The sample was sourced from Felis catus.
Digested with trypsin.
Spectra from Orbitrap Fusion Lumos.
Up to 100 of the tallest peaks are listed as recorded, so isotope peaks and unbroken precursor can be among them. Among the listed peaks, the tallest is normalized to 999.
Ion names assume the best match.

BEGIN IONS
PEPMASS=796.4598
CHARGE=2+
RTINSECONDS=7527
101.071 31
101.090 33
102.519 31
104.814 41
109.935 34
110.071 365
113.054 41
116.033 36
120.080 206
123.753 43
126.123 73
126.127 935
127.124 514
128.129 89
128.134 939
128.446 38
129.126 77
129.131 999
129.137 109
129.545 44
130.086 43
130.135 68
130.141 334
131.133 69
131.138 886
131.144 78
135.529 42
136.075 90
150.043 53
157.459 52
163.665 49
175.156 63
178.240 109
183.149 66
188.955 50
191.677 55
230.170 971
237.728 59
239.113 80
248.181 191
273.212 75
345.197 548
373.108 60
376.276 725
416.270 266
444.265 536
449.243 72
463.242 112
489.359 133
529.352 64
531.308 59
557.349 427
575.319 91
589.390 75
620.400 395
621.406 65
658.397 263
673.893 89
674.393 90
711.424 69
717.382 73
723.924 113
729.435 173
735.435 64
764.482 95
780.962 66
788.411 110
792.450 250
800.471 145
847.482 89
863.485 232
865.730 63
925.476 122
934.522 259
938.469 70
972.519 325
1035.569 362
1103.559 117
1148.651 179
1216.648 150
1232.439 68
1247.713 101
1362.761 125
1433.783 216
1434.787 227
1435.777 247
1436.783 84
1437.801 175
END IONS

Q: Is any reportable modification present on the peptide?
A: Affirmative: a TMT 6/10/11-plex tag on the N-terminus and a TMT 6/10/11-plex tag on K11.

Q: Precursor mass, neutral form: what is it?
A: (m/z − 1.00728) × 2 = 1590.905 Da.

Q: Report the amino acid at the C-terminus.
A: Lysine, symbol K.

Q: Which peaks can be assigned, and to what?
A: y1 +K[+229.1629] 376.276, y2 +L 489.359, y3 +M 620.400, y5 +GD 792.450, y6 +A 863.485, y7 +A 934.522, y8 +T 1035.569, y9 +I 1148.651, y10 +V 1247.713, b1 +[+229.1629]-D 345.197, b2 +V 444.265, b3 +I 557.349, b4 +T 658.397, b5 +A 729.435, b6 +A 800.471, b8 +GD 972.519, b9 +M 1103.559, b10 +L 1216.648, b5-H2O 711.424, a2 416.270, a3 529.352, cleaved tag 230.170, tag reporter 126.123, tag reporter 126.127, tag reporter 127.124, tag reporter 128.129, tag reporter 128.134, tag reporter 129.126, tag reporter 129.131, tag reporter 129.137, tag reporter 130.135, tag reporter 130.141, tag reporter 131.133, tag reporter 131.138, tag reporter 131.144, y3 13C 621.406

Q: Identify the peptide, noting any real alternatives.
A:
- [+229.1629]-DVITAAGDMLK[+229.1629] (99%)